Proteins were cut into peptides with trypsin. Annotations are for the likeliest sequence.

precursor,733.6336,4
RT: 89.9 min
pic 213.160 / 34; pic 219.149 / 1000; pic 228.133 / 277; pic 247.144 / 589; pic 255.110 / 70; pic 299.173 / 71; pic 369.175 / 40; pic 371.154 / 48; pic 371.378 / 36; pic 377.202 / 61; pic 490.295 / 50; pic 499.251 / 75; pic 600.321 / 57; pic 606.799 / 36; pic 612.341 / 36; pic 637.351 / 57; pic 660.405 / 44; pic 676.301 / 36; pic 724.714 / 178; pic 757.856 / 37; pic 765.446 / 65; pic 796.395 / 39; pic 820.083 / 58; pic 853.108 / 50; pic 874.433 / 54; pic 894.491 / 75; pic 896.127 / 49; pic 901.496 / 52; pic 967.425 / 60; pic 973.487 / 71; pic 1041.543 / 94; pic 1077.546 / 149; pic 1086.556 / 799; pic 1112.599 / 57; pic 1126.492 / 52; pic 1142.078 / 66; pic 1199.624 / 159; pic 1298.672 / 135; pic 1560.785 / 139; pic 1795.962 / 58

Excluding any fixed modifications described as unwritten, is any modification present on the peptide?
No modifications to list.

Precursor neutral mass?
M = (m/z − 1.00728) × 4 = 2930.505 Da.

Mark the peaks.
377.20 → y3
490.30 → y4
637.35 → y5
765.45 → y6
894.49 → y7
1041.54 → y8
1112.60 → y9
1199.62 → y10
600.32 → y10^2
1560.79 → y13
901.50 → y15^2
1086.56 → y19^2
724.71 → y19^3
796.40 → y21^3
820.08 → y22^3
247.14 → b2
1077.55 → y19-H2O^2
1142.08 → y20-NH3^2
219.15 → a2
213.16 → internal-VI
228.13 → internal-IN
299.17 → internal-INA
371.15 → internal-PASD
499.25 → internal-PASDK

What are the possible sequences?
1) FVINASQPASDKIFDVSAFEKFLTEK (prob. 0.99)

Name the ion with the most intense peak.
The m/z 219.149 peak is a2, meaning the first 2 residues (FV), charge 1+, minus CO.